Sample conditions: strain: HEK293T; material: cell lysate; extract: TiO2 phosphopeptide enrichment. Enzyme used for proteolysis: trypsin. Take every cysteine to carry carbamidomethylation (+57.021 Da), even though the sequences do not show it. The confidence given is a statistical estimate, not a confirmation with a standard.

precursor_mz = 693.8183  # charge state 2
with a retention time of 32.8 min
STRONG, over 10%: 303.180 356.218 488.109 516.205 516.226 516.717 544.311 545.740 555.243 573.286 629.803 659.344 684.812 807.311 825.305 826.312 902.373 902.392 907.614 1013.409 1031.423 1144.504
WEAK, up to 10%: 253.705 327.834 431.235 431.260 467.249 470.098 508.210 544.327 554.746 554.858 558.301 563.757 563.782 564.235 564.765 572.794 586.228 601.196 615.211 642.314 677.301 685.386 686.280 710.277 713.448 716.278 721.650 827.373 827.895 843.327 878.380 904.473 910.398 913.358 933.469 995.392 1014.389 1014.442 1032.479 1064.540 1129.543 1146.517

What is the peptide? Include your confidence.
#1 ELLEY[+79.9663]DLQQR	0.99

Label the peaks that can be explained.
| m/z | ion |
|---|---|
| 303.180 | y2 |
| 356.218 | b3 |
| 431.235 | y3 |
| 467.249 | b4-H2O |
| 470.098 | internal EY[+79.9663]D-H2O |
| 488.109 | internal EY[+79.9663]D |
| 516.205 | y7++ |
| 544.327 | y4 |
| 563.757 | y8-H2O++ |
| 564.235 | y8-NH3++ |
| 642.314 | y5-NH3 |
| 659.344 | y5 |
| 684.812 | prec-H2O++ |
| 710.277 | b5-H2O |
| 825.305 | b6-H2O |
| 843.327 | b6 |
| 902.373 | y6 |
| 1013.409 | y7-H2O |
| 1014.389 | y7-NH3 |
| 1031.423 | y7 |
| 1144.504 | y8 |

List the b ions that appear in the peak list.
b3 and b6.

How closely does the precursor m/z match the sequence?
The error is -0.6 ppm, given a calculated m/z of 693.8187.

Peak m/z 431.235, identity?
The identity of the m/z 431.235 peak is y3: the last 3 residues (QQR), charge 1+.